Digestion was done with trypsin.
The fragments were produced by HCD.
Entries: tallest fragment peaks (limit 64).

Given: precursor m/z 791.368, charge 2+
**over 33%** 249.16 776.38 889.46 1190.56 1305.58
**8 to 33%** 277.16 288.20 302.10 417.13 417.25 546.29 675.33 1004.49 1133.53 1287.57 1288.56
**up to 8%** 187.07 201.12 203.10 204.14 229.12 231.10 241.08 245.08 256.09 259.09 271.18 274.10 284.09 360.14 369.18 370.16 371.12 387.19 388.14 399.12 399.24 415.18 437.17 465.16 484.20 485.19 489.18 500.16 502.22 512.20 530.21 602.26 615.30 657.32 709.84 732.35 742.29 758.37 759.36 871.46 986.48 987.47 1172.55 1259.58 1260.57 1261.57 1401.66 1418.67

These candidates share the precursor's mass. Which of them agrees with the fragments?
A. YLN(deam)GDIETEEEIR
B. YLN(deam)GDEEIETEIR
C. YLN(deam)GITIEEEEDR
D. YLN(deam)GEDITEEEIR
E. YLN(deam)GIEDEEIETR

D, i.e. YLN(deam)GEDITEEEIR.

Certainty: 99%
Peak assignments:
GE internal: 187.07
LN(deam)-CO internal: 201.12
TE-CO internal: 203.10
LN(deam) internal: 229.12
TE internal: 231.10
EE-H2O internal: 241.08
ED internal: 245.08
a2+: 249.16
EE internal: 259.09
y2-NH3+: 271.18
b2+: 277.16
N(deam)GE-H2O internal: 284.09
y2+: 288.20
N(deam)GE internal: 302.10
TEE internal: 360.14
EEE internal: 388.14
y3-H2O+: 399.24
LN(deam)GE internal: 415.18
N(deam)GED internal: 417.13
y3+: 417.25
TEEE internal: 489.18
y4+: 546.29
y5-H2O+: 657.32
y5+: 675.33
y12++: 709.84
y6-H2O+: 758.37
y6-NH3+: 759.36
y6+: 776.38
y7-H2O+: 871.46
y7+: 889.46
y8-H2O+: 986.48
y8-NH3+: 987.47
y8+: 1004.49
y9+: 1133.53
y10-H2O+: 1172.55
y10+: 1190.56
y11-H2O+: 1287.57
y11-NH3+: 1288.56
y11+: 1305.58
y12+: 1418.67